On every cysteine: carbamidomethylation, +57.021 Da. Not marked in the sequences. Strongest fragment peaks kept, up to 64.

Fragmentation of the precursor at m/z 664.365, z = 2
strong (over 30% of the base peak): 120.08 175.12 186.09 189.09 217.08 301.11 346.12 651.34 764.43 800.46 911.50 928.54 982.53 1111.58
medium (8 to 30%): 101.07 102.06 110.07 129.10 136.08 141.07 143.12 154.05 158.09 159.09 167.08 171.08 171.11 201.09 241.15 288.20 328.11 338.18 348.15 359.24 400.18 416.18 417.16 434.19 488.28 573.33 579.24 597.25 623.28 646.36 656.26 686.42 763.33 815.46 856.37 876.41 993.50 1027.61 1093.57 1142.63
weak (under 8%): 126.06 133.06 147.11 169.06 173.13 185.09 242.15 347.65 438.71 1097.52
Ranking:
* NADVLEIPTISR [almost certain]
Modified residues: none; Explained intensity: 22%; Bonds covered: 7 of 11; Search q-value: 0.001; Source protein: NAD-specific glutamate dehydrogenase (gdh, O53203); Protein positions: 322-333; Taxon: Mycobacterium tuberculosis; Neutral mass: 1326.715 Da; Cleavage: one end was not made by the enzyme
Ions assigned:
y1	175.12
y5	573.33
y6	686.42
y7	815.46
y8	928.54
y9	1027.61
y10	1142.63
b2	186.09
b3	301.11
b4	400.18
b2-17	169.06
a2	158.09
immonium E	102.06

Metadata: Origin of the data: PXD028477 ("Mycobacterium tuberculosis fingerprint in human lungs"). Species listed for the study: Homo sapiens and Mycobacterium tuberculosis H37Rv. Sample conditions: material: exhaled breath condensate; extract: total protein, trypsin digest. Peptides were generated by digestion with trypsin. Data acquired on Q Exactive HF-X.